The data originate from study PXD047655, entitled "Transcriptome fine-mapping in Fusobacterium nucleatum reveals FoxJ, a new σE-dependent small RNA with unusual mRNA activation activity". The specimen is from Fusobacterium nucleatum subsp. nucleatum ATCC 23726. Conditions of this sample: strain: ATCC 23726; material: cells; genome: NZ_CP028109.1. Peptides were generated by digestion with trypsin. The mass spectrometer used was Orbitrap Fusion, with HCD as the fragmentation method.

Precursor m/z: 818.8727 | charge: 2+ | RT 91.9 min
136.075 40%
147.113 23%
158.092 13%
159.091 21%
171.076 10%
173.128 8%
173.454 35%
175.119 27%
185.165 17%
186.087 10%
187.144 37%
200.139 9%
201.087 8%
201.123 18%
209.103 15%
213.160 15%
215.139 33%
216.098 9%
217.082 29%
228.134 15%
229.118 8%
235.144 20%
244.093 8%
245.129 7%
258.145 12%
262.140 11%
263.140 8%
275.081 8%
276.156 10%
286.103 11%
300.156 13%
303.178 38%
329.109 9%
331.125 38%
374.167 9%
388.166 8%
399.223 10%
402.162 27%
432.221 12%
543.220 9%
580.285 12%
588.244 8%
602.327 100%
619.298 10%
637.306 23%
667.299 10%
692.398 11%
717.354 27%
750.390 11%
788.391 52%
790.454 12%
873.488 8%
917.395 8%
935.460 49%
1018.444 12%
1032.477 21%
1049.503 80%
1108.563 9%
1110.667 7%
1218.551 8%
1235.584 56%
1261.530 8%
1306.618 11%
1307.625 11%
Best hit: SENAWNFADGLEQR, fair or TDNAWNFADGLEQR, speculative
More than one sequence is compatible with the scan.
Neutral mass: 1635.731 Da
Peaks accounted for (first sequence): 602.327 y5+, 1049.503 y9+, 1235.584 y10+, 788.391 y7+, 935.460 y8+, 331.125 b3+, 303.178 y2+, 217.082 b2+, 717.354 y6+, 402.162 b4+, 175.119 y1+, 1032.477 y9-NH3+, 159.091 immonium W, 158.092 y1-NH3+, 300.156 internal-GLE, 432.221 y3+, 1307.625 y11+ isotope, 1306.618 y11+, 186.087 internal-NA, 374.167 a4+, 216.098 internal-EN-CO, 588.244 b5+, 244.093 internal-EN, 1218.551 y10-NH3+